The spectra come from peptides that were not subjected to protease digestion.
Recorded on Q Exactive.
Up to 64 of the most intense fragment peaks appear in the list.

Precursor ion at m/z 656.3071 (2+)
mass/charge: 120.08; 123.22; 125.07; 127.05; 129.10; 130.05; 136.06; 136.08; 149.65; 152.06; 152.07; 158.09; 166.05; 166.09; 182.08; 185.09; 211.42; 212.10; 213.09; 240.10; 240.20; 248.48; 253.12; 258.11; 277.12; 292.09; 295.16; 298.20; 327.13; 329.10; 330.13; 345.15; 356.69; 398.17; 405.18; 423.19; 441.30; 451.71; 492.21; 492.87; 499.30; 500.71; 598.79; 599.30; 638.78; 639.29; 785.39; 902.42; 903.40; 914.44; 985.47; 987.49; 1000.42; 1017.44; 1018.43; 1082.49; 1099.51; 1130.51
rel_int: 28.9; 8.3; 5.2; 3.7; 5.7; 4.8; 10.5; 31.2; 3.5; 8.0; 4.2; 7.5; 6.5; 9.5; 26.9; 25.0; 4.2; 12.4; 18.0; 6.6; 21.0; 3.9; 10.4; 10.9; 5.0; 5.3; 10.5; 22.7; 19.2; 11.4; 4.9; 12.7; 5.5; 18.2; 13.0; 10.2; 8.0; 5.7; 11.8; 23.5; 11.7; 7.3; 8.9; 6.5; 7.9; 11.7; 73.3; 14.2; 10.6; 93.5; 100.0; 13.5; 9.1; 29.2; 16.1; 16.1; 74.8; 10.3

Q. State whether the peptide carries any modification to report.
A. None.

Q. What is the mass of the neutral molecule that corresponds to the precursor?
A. 1310.600 Da, which is the difference m/z − 1.00728 multiplied by 2.

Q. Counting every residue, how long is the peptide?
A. Its length is 11 residues.

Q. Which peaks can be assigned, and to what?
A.
182.08	y1 +Y
295.16	y2 +L
785.39	y6
914.44	y7 +E
985.47	y8 +A
1099.51	y9 +N
598.79	y10 2+ +P
213.09	b2 +DP
327.13	b3 +N
398.17	b4 +A
903.40	b8
1017.44	b9 +N
1082.49	y9-NH3
1000.42	b9-NH3
500.71	b9-NH3 2+
185.09	a2
212.10	PN internal
240.10	AEG-H2O internal
258.11	AEG internal
136.08	Y immonium

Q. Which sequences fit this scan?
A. DPNAEGRYNLY (secure, 99%)

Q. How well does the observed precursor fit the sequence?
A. The theoretical m/z is 656.3018, which gives an error of +8.0 ppm.